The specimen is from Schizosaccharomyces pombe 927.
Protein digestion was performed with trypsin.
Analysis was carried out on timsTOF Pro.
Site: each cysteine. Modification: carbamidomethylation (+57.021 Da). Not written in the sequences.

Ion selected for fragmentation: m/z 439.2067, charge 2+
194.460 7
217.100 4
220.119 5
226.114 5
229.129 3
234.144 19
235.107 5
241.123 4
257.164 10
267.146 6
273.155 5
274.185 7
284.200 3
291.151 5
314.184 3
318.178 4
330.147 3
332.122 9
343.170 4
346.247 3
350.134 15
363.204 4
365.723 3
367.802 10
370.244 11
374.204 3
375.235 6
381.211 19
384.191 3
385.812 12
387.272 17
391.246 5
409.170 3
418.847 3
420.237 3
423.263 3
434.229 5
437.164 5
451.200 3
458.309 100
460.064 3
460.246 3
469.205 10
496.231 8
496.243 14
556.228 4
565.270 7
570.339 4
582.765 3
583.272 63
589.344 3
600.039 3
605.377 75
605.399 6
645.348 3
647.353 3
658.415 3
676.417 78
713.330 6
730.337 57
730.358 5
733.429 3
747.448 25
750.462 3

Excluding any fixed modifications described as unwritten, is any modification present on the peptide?
The answer is no.

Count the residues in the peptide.
Number of residues: 7.

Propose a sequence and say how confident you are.
FFSDFSK
P(correct): 99%

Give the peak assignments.
234.144 y2; 267.146 a2; 332.122 int(FSD-H2O); 350.134 int(FSD); 363.204 y3-H2O; 381.211 y3; 437.164 int(SDFS); 496.243 y4; 583.272 y5; 730.337 y6
Further peaks fit a co-eluting peptide: EAAFAIVR, charge 2, m/z 438.75; its peaks: 274.185 y2; 387.272 y3; 458.309 y4; 605.377 y5; 676.417 y6; 747.448 y7